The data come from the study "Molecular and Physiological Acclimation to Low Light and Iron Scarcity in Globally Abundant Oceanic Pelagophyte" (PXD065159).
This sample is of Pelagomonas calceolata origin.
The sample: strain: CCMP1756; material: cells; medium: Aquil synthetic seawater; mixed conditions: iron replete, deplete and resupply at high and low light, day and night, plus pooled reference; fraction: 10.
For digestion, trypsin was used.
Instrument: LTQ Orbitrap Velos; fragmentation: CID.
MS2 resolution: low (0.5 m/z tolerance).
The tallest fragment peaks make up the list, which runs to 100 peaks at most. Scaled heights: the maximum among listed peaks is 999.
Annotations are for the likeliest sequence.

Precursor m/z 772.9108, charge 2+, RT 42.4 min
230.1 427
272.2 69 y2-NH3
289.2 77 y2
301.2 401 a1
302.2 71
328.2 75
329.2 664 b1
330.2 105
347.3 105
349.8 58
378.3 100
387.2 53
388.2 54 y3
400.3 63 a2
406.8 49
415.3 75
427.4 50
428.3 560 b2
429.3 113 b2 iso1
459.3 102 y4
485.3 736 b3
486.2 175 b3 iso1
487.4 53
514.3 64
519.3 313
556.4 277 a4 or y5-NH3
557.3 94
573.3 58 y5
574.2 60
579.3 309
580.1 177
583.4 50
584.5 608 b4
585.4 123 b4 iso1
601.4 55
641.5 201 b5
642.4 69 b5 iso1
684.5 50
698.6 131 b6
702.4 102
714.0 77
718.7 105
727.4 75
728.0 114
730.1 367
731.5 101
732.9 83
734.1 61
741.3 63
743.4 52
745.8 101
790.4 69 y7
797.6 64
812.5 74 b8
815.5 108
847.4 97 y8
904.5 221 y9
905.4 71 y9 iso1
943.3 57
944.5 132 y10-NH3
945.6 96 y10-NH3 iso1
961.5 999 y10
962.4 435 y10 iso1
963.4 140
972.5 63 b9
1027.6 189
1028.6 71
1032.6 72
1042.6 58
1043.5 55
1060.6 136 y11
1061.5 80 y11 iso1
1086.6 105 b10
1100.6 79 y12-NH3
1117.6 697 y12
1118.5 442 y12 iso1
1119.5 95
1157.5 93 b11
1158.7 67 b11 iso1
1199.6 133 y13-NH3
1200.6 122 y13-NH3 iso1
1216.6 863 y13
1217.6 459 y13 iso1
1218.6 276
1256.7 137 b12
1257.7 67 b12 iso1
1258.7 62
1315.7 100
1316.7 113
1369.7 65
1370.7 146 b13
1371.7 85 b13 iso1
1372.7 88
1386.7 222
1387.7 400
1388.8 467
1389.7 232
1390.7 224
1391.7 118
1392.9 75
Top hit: (tmt)-VVGVGGGGC(cam)NAVNR
Conf.: 99%
Close rivals: none in contention
Calculated monoisotopic mass: 1543.8092 Da | Precursor mass error: -1.4 ppm | Cleavages seen: 13 of 13 | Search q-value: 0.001 | Source protein: Plastid division protein FtsZ (PECAL_2P19670, A0A8J2SE99) | Protein positions: 98-111 | Taxon: Pelagomonas calceolata | Order taken from the database: none